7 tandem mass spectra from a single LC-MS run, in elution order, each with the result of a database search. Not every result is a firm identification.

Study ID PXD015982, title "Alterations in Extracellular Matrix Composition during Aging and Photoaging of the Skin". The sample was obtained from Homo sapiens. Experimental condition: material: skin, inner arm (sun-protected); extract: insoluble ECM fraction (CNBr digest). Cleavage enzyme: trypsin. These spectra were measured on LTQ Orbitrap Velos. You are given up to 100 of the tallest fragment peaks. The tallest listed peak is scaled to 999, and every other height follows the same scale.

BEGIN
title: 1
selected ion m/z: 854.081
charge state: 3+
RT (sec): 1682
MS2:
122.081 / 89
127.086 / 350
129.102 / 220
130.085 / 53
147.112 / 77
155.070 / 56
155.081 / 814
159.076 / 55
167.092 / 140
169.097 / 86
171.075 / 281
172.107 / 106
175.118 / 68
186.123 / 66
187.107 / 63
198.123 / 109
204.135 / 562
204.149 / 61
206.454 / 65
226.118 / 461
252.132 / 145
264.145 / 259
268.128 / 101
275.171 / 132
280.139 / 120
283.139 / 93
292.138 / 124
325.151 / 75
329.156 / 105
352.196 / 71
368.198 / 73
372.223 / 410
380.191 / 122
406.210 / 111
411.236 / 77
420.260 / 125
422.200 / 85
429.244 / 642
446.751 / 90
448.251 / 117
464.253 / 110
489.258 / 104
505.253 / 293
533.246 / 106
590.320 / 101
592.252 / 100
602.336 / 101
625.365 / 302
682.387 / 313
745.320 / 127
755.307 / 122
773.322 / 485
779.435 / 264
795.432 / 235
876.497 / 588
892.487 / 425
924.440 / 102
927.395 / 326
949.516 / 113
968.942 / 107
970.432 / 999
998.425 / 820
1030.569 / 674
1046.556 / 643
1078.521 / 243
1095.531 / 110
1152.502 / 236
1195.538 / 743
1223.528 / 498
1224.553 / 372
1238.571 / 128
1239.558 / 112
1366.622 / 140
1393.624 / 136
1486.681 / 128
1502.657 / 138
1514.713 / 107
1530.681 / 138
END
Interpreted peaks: 970.432 [a11]; 998.425 [b11]; 1195.538 [a14]; 1030.569 [y12]; 429.244 [y5]; 876.497 [y10]; 204.135 [y2]; 1223.528 [b14]; 773.322 [b8]; 226.118 [internal-PGA]; 372.223 [y4]; 927.395 [b10]; 682.387 [y8]; 625.365 [y7]; 779.435 [y9]; 1152.502 [b13]; 129.102 [y1-H2O]; 252.132 [internal-PGP]; 1530.681 [b17]; 1393.624 [b16]; 275.171 [y3]; 745.320 [a8]; 292.138 [internal-GHP]; 380.191 [internal-PGAPG]; 755.307 [b8-H2O]; 448.251 [internal-PPGPV]; 406.210 [internal-PGPPG]; 533.246 [internal-PGAP[Oxidation]GH]; 329.156 [b3]; 283.139 [internal-GAPG]; 147.112 [y1]; 186.123 [y2-H2O]; 187.107 [y2-NH3]; 130.085 [y1-NH3]
Suggested sequence: GDRGENGSPGAPGAP[Oxidation]GHPGPPGPVGPAGK (0.45) or GDRGENGSPGAPGAPGHPGPP[Oxidation]GPVGPAGK (0.25) or none of these (0.30)
Positional isomers that this scan does not fully resolve.

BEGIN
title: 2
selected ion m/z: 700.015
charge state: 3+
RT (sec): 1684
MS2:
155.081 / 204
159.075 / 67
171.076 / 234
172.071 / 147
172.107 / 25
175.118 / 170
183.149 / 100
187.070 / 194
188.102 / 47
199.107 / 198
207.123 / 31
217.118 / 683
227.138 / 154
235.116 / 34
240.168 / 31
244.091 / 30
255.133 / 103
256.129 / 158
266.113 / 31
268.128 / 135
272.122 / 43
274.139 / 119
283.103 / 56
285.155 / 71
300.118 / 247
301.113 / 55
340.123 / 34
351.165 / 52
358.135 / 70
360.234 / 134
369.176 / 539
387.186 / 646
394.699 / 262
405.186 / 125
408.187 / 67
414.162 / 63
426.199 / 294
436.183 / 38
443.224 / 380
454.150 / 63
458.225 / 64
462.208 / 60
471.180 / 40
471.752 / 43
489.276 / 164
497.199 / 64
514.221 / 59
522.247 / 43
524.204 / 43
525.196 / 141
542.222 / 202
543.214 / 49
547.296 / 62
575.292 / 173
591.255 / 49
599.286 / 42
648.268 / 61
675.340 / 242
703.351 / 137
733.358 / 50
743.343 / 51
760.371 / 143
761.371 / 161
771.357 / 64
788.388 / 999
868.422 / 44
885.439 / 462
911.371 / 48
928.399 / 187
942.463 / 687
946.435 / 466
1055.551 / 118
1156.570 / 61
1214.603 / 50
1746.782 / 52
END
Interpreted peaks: 788.388 [y7]; 942.463 [y9]; 946.435 [b10]; 885.439 [y8]; 443.224 [y8++]; 394.699 [y7++]; 300.118 [b3]; 675.340 [y6]; 171.076 [internal-P[Oxidation]G]; 155.081 [internal-GP]; 187.070 [b2]; 575.292 [internal-P[Oxidation]GPHGI]; 175.118 [y1]; 489.276 [y4]; 703.351 [b15-H2O++]; 268.128 [internal-P[Oxidation]GP]; 360.234 [y3]; 405.186 [internal-P[Oxidation]GPH]; 1055.551 [y10]; 159.075 [a2]; 771.357 [y7-NH3]; 648.268 [b7]; 1156.570 [b12]; 462.208 [internal-P[Oxidation]GPHG]; 743.343 [b8-H2O]; 591.255 [b6]; 868.422 [y8-NH3]; 522.247 [b11++]; 272.122 [a3]; 436.183 [b5-H2O]; 235.116 [internal-PH]; 207.123 [internal-PH-CO]; 172.107 [y3-NH3++]
Suggested sequence: GEP[Oxidation]GPHGIQGPIGPP[Oxidation]GEEGKR (0.70) or none of these (0.30)

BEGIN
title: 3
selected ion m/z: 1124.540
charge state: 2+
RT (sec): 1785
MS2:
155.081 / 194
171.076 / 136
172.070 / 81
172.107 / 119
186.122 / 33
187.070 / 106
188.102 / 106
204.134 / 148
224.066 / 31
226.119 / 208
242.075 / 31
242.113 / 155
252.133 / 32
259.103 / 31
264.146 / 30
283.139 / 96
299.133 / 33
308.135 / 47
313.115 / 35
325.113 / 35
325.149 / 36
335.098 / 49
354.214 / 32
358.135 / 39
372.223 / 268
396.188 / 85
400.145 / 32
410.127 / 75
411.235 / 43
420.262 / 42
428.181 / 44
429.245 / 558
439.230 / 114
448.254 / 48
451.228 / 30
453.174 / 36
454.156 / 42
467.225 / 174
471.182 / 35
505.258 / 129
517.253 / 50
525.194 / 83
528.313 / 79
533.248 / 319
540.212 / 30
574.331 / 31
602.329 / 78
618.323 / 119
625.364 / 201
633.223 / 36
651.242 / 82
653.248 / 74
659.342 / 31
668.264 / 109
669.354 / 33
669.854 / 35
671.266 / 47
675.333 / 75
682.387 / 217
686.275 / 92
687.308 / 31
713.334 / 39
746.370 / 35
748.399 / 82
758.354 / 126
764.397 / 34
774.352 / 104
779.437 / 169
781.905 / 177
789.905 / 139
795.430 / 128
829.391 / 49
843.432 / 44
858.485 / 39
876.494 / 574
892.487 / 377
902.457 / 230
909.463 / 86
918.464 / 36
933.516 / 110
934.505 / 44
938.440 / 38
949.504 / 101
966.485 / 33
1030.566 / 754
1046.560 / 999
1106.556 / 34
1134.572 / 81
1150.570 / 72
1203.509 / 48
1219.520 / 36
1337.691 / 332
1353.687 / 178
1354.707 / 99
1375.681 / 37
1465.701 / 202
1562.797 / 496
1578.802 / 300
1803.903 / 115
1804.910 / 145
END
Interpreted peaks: 1030.566 [y12]; 876.494 [y10]; 429.245 [y5]; 1562.797 [y18]; 1337.691 [y15]; 533.248 [internal-PGAP[Oxidation]GH]; 372.223 [y4]; 902.457 [y21++]; 682.387 [y8]; 226.119 [internal-GAP]; 625.364 [y7]; 781.905 [y18++]; 467.225 [internal-P[Oxidation]GAPGA]; 779.437 [y9]; 242.113 [internal-P[Oxidation]GA]; 204.134 [y2]; 1804.910 [y21 iso1]; 1803.903 [y21]; 933.516 [y11]; 668.264 [b8-H2O]; 187.070 [b2]; 283.139 [internal-GAPG]; 686.275 [b8]; 396.188 [internal-P[Oxidation]GAPG]; 528.313 [y6]; 448.254 [internal-PPGPV]; 308.135 [internal-P[Oxidation]GH]; 358.135 [b4]; 669.854 [y15++ iso1]; 299.133 [internal-GAP[Oxidation]G]; 669.354 [y15++]; 186.122 [y2-H2O]; 252.133 [internal-PGP]; 354.214 [y4-H2O]; 259.103 [internal-NGS]
Suggested sequence: GENGSP[Oxidation]GAPGAP[Oxidation]GHPGPPGPVGPAGK (0.35) or GENGSP[Oxidation]GAPGAPGHP[Oxidation]GPPGPVGPAGK (0.35) or none of these (0.30)
Positional isomers that this scan does not fully resolve.

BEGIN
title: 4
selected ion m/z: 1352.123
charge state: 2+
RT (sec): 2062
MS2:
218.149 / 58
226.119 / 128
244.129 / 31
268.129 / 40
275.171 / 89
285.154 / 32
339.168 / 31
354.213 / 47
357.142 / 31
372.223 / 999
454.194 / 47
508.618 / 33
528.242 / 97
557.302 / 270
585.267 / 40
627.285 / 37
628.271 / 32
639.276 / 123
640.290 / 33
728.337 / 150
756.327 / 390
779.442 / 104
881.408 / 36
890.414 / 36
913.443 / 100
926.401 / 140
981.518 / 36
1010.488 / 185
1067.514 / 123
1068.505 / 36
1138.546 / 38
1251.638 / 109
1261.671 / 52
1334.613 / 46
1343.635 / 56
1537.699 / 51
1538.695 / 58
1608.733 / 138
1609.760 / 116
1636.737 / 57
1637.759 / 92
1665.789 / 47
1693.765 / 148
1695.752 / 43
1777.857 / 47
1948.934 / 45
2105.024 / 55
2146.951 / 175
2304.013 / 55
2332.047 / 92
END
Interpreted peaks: 372.223 [y4]; 756.327 [b8]; 557.302 [y6]; 1010.488 [y11]; 2146.951 [b24]; 728.337 [a8]; 1693.765 [b19]; 926.401 [b10]; 1608.733 [a18]; 226.119 [internal-QP]; 1067.514 [y12]; 913.443 [y10]; 2332.047 [b26]; 275.171 [y3]; 218.149 [y2]; 1636.737 [b18]; 1343.635 [prec-NH3++]; 354.213 [y4-H2O]; 454.194 [internal-PP[Oxidation]GAD]; 1777.857 [y20]; 268.129 [internal-P[Oxidation]GP]; 1138.546 [y13]; 627.285 [b7]; 628.271 [internal-P[Oxidation]GDRGE]; 357.142 [internal-AP[Oxidation]GD]; 339.168 [internal-P[Oxidation]GPA]
Suggested sequence: GAP[Oxidation]GDRGEP[Oxidation]GPP[Oxidation]GPAGFAGPP[Oxidation]GADGQPGAK (0.35) or none of these (0.65)

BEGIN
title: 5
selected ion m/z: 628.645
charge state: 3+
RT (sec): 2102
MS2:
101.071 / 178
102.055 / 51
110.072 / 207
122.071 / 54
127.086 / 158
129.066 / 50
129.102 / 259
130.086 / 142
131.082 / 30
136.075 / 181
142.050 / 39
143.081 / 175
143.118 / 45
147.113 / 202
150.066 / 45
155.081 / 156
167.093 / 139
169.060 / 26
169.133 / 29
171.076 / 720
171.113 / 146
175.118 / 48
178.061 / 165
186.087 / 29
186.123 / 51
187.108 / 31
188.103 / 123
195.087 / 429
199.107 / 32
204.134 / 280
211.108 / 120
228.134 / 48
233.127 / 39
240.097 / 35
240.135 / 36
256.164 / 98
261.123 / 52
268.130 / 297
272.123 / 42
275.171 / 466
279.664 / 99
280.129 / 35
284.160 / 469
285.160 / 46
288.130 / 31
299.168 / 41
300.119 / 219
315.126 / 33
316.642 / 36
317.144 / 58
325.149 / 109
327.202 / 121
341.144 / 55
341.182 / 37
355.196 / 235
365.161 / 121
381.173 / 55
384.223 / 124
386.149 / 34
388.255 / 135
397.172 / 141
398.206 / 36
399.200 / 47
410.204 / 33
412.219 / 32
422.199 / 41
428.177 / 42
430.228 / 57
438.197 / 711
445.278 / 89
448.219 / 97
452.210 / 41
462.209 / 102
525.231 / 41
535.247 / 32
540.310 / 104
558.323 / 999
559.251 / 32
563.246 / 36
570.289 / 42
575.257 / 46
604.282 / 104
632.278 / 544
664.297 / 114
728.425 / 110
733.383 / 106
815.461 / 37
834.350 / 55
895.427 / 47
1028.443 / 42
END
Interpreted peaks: 558.323 [y6]; 438.197 [internal-P[Oxidation]GPP[Oxidation]G]; 632.278 [b7]; 284.160 [internal-GLP[Oxidation]]; 275.171 [y3]; 195.087 [b2]; 268.130 [internal-P[Oxidation]GP]; 204.134 [y2]; 129.102 [y1-H2O]; 355.196 [internal-P[Oxidation]GLA]; 300.119 [internal-P[Oxidation]GE]; 110.072 [imm(H)]; 147.113 [y1]; 101.071 [imm(Q)]; 130.086 [y1-NH3]; 397.172 [internal-PP[Oxidation]GE]; 167.093 [a2]; 388.255 [y4]; 728.425 [y8]; 325.149 [internal-GPP[Oxidation]G]; 604.282 [a7]; 462.209 [b5]; 279.664 [y6++]; 445.278 [y5]; 102.055 [imm(E)]; 186.123 [y2-H2O]; 575.257 [b6]; 1028.443 [b11]; 428.177 [internal-P[Oxidation]GEQ]; 525.231 [internal-PP[Oxidation]GEQ]; 341.182 [internal-GLP[Oxidation]G]; 316.642 [b7++]; 412.219 [internal-QGLP[Oxidation]]; 535.247 [internal-P[Oxidation]GPP[Oxidation]GP]; 187.108 [y2-NH3]; 288.130 [b6++]
Suggested sequence: GHP[Oxidation]GPP[Oxidation]GPP[Oxidation]GEQGLP[Oxidation]GLAGK (0.70) or none of these (0.30)

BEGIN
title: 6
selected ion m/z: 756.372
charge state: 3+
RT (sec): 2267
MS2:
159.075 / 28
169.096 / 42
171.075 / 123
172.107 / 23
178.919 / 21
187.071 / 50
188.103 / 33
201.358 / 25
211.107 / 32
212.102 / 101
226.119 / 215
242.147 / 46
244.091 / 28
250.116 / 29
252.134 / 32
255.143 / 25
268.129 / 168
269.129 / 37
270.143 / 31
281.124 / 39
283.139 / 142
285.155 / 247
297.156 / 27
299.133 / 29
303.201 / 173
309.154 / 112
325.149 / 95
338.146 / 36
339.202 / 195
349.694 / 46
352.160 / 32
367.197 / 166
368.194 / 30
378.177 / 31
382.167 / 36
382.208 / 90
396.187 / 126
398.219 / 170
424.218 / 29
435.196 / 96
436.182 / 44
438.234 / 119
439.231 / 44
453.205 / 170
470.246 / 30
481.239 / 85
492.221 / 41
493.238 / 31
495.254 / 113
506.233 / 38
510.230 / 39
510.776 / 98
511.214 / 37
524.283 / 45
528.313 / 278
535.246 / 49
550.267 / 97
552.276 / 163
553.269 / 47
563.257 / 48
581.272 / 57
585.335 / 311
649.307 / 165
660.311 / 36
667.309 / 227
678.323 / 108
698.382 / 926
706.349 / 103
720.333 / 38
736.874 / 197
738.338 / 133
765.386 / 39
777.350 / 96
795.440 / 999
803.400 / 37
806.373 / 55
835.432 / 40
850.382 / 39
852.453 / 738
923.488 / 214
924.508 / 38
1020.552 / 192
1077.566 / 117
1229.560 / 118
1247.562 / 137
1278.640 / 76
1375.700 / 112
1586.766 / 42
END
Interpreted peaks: 795.440 [y8]; 698.382 [y7]; 852.453 [y9]; 585.335 [y6]; 528.313 [y5]; 285.155 [internal-QGV]; 667.309 [b8]; 226.119 [internal-PQ]; 923.488 [y10]; 736.874 [y17++]; 1020.552 [y11]; 303.201 [y3]; 453.205 [internal-P[Oxidation]GPQG]; 398.219 [y8++]; 268.129 [internal-GPP[Oxidation]]; 367.197 [internal-PP[Oxidation]GV]; 552.276 [internal-P[Oxidation]GPQGV]; 283.139 [internal-GPQ]; 1247.562 [b16]; 738.338 [b9]; 396.187 [internal-P[Oxidation]GPQ]; 171.075 [internal-P[Oxidation]G]; 438.234 [internal-PP[Oxidation]GVA]; 1229.560 [b16-H2O]; 1077.566 [y12]; 495.254 [internal-PP[Oxidation]GVAG]; 309.154 [internal-GPPG]; 1375.700 [y16]; 212.102 [internal-GGP]; 510.776 [y11++]; 777.350 [b10-H2O]; 325.149 [internal-GGPP[Oxidation]]; 382.208 [internal-PQGV]; 1278.640 [y15]; 187.071 [b2]; 349.694 [y7++]; 169.096 [internal-PA]; 835.432 [y9-NH3]; 765.386 [y18++]; 720.333 [b9-H2O]; 511.214 [b6]; 211.107 [internal-PP[Oxidation]]; 252.134 [internal-GPP]; 270.143 [internal-P[Oxidation]GV]; 493.238 [internal-PP[Oxidation]GPQ]; 299.133 [internal-PGGS]; 244.091 [b3]; 159.075 [a2]
Suggested sequence: GEGGPP[Oxidation]GVAGPPGGSGPAGPP[Oxidation]GPQGVK (0.70) or none of these (0.30)

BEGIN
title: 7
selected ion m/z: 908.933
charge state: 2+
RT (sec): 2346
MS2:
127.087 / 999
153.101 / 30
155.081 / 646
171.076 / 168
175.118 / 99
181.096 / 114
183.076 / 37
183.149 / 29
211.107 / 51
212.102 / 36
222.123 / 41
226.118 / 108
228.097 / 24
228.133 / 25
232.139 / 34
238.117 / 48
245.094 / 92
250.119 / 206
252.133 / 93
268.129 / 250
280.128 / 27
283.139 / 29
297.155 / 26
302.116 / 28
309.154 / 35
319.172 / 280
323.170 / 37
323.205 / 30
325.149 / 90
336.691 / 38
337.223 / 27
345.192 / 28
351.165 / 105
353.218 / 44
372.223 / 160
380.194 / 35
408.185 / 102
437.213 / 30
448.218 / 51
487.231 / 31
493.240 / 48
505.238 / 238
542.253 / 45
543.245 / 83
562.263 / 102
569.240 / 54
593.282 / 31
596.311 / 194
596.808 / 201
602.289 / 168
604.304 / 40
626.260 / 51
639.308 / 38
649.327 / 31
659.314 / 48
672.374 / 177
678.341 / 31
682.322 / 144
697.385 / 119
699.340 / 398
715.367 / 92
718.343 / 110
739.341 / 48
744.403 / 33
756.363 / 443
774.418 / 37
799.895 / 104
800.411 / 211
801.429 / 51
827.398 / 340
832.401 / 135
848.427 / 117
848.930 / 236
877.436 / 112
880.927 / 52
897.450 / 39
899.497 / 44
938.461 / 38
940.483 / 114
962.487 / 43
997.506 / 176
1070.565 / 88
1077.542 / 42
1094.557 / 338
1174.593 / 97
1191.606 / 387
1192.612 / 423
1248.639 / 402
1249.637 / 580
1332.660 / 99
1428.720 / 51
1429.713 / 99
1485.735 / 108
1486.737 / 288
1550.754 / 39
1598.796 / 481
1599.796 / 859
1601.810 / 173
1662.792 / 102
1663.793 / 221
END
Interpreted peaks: 127.087 [a2]; 1599.796 [y18-CH4SO iso1]; 155.081 [b2]; 1249.637 [y14 iso1]; 1598.796 [y18-CH4SO]; 756.363 [y8]; 1192.612 [y13 iso1]; 1248.639 [y14]; 699.340 [y7]; 1191.606 [y13]; 827.398 [y9]; 1094.557 [y12]; 319.172 [y3]; 268.129 [b3]; 505.238 [y5]; 250.119 [b3-H2O]; 596.808 [y13++ iso1]; 596.311 [y13++]; 997.506 [y11]; 171.076 [internal-P[Oxidation]G]; 602.289 [y6]; 682.322 [y7-NH3]; 940.483 [y10]; 226.118 [internal-AGP]; 1485.735 [y17-CH4SO]; 562.263 [b7-CH4SO]; 1662.792 [y18]; 175.118 [y1]; 1174.593 [y13-NH3]; 252.133 [internal-GPP]; 245.094 [internal-PM[Oxidation]]; 325.149 [b4]; 569.240 [b6]; 448.218 [y4]; 626.260 [b7]; 211.107 [internal-PP[Oxidation]]; 1428.720 [y16-CH4SO]; 659.314 [b8-CH4SO]; 739.341 [y8-NH3]; 1077.542 [y12-NH3]; 323.170 [internal-AGPP]; 309.154 [internal-GPPG]; 232.139 [y2]; 487.231 [y5-H2O]; 302.116 [internal-GPM[Oxidation]]; 297.155 [a4]
Suggested sequence: GPP[Oxidation]GPM[Oxidation]GPPGLAGPPGESGR (0.60) or GPP[Oxidation]GP[Oxidation]MGPPGLAGPPGESGR (0.10) or none of these (0.30)
Positional isomers that this scan does not fully resolve.